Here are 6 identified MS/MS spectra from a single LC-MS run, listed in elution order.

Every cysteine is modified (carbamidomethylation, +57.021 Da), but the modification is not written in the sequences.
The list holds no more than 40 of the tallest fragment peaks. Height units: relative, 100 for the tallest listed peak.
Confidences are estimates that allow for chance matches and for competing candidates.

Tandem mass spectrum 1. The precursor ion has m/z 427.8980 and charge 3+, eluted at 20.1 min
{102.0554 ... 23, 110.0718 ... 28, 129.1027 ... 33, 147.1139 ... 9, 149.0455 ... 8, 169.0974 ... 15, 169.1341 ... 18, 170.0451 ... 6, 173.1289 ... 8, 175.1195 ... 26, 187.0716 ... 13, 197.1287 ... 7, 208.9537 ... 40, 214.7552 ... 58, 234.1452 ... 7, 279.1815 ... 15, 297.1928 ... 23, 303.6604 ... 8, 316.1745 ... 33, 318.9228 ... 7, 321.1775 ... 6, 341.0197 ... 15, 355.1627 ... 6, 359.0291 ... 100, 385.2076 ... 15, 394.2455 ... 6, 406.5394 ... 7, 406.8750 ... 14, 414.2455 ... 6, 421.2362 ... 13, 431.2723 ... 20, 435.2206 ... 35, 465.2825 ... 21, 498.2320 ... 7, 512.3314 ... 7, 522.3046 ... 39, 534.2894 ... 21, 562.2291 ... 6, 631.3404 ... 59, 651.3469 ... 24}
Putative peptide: KPAPAGEPVNSSK (99%)
Calculated mass: 1280.6725 Da | Backbone bonds with an ion: 10 of 12
Marked peaks: 102.0554 = Imm-E, 129.1027 = y1-H2O, 147.1139 = y1, 234.1452 = y2, 279.1815 = b3-H2O, 297.1928 = b3, 316.1745 = y6^2, 321.1775 = y3, 355.1627 = int PAGE, 394.2455 = b4, 435.2206 = y4, 465.2825 = b5, 522.3046 = b6, 534.2894 = y5, 631.3404 = y6, 651.3469 = b7

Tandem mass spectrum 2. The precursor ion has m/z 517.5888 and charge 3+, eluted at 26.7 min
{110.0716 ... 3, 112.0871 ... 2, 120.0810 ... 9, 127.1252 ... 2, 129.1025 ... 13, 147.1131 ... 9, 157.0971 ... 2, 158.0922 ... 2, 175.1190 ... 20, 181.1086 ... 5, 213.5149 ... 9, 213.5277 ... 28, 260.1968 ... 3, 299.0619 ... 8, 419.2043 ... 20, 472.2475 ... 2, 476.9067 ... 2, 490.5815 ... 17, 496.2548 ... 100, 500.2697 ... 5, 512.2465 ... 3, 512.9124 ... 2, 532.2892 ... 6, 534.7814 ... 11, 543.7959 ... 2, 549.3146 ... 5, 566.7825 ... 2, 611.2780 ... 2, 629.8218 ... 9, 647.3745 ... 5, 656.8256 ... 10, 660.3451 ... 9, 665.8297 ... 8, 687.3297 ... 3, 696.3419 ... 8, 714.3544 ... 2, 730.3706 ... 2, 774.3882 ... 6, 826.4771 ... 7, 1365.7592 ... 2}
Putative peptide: RFDLQNPSRM(+15.99)DR (90%)
Calculated mass: 1549.7420 Da | Backbone bonds with an ion: 5 of 11
Marked peaks: 112.0871 = Imm-R-NH3, 120.0810 = Imm-F, 158.0922 = y1-NH3, 175.1190 = y1, 419.2043 = b3, 496.2548 = prec-CH4SO^3, 532.2892 = b4, 534.7814 = y9-CH4SO^2, 566.7825 = y9^2, 660.3451 = b5, 774.3882 = b6

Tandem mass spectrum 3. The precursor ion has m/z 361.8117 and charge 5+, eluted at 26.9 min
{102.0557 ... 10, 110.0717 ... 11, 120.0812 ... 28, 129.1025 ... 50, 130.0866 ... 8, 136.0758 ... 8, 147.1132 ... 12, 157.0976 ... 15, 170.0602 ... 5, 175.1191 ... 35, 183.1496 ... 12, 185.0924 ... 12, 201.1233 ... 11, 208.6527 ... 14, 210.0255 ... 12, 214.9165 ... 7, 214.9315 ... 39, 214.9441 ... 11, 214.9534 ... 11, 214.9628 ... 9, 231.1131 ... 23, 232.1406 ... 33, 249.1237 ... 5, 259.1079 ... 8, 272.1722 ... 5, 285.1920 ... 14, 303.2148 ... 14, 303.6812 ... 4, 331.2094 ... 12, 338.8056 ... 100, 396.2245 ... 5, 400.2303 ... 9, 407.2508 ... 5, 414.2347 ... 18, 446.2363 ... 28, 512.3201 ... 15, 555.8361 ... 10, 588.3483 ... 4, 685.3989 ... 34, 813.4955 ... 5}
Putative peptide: KGVEPSPSPIKPGDIKR (99%)
Calculated mass: 1804.0207 Da | Backbone bonds with an ion: 10 of 16
Marked peaks: 102.0557 = Imm-E, 175.1191 = y1, 208.6527 = y3^2, 285.1920 = b3, 303.2148 = y2, 396.2245 = b4-H2O, 407.2508 = y7^2, 414.2347 = b4, 512.3201 = y9^2, 555.8361 = y10^2, 588.3483 = y5, 685.3989 = y6, 813.4955 = y7

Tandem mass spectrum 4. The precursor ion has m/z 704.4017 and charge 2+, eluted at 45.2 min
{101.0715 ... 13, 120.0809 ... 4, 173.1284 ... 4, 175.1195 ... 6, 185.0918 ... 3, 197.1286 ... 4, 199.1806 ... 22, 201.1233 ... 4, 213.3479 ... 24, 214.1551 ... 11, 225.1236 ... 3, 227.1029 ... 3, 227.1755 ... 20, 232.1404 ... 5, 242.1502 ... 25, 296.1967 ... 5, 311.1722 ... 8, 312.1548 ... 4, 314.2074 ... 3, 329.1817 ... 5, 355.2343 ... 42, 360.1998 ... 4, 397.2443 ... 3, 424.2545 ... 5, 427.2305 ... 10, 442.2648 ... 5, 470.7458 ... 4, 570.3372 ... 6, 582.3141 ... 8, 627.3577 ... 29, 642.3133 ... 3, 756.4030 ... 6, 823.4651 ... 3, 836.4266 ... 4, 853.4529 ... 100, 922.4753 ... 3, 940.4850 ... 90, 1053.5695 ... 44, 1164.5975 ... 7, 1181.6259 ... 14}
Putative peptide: ILQISPEGPLQGR (99%)
Calculated mass: 1406.7882 Da | Backbone bonds with an ion: 10 of 12
Marked peaks: 101.0715 = Imm-Q, 173.1284 = int IS-CO, 175.1195 = y1, 185.0918 = int SP, 199.1806 = a2, 201.1233 = int IS, 214.1551 = int LQ-CO, 227.1029 = int PE, 227.1755 = b2, 232.1404 = y2, 242.1502 = int LQ, 311.1722 = int QIS-H2O, 329.1817 = int QIS, 355.2343 = b3, 360.1998 = y3, 427.2305 = y8^2, 442.2648 = int LQIS, 470.7458 = y9^2, 570.3372 = y5, 582.3141 = y11-H2O^2, 627.3577 = y6, 756.4030 = y7, 836.4266 = y8-NH3, 853.4529 = y8, 922.4753 = y9-H2O, 940.4850 = y9, 1053.5695 = y10, 1164.5975 = y11-NH3, 1181.6259 = y11

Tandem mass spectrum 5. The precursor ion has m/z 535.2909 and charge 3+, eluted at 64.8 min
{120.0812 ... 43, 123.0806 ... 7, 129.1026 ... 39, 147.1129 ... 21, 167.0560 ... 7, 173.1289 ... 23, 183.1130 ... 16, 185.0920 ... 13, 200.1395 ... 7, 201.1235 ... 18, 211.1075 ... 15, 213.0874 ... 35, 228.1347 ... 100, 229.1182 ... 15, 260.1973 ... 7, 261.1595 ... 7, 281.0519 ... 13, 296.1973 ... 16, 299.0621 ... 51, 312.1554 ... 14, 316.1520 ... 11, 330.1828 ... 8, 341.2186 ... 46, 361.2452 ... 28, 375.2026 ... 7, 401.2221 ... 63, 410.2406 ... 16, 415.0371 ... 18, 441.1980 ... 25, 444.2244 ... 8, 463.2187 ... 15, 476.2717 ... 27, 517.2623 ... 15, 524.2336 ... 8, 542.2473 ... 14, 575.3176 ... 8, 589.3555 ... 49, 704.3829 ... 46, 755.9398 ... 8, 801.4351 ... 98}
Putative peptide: LNLFSLDPDIDTLK (99%)
Calculated mass: 1602.8505 Da | Backbone bonds with an ion: 10 of 13
Marked peaks: 120.0812 = Imm-F, 129.1026 = y1-H2O, 147.1129 = y1, 173.1289 = int SL-CO, 183.1130 = int SL-H2O, 185.0920 = int DP-CO, 200.1395 = a2, 201.1235 = int SL, 211.1075 = b2-NH3, 213.0874 = int DP, 228.1347 = b2, 229.1182 = int LD, 260.1973 = y2, 261.1595 = int LF, 316.1520 = int SLD, 341.2186 = b3, 361.2452 = y3, 375.2026 = int NLF, 401.2221 = y7^2, 441.1980 = int LDPD, 463.2187 = int FSLD, 476.2717 = y4, 542.2473 = int PDIDT, 575.3176 = b5, 589.3555 = y5, 704.3829 = y6, 801.4351 = y7

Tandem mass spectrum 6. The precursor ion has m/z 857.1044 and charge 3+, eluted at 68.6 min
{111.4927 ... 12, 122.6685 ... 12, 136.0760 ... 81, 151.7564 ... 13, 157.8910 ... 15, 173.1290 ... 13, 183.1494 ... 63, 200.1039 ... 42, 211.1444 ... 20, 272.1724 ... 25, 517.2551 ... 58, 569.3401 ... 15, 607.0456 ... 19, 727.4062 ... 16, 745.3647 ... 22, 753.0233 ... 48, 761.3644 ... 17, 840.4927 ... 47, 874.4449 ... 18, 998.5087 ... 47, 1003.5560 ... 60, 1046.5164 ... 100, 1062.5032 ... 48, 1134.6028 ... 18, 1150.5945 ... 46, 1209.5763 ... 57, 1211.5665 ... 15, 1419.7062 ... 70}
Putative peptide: KQAQIASLYM(+15.99)PLYGMLLDNMPR (90%)
Calculated mass: 2568.2903 Da | Backbone bonds with an ion: 10 of 21
Marked peaks: 136.0760 = Imm-Y, 183.1494 = int PL-CO, 200.1039 = int QA, 211.1444 = int PL, 272.1724 = y2, 517.2551 = y4, 569.3401 = b5, 727.4062 = b7, 745.3647 = y6, 840.4927 = b8, 1003.5560 = b9, 1046.5164 = y9, 1150.5945 = b10, 1209.5763 = y10, 1419.7062 = y12

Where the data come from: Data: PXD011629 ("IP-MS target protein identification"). The sample: material: SDS-PAGE gel band of immunoprecipitate; treatment: immunoprecipitation with monoclonal antibody; extract: antibody pull-down, in-gel digest. The digestion used trypsin. Spectra were acquired by HCD fragmentation.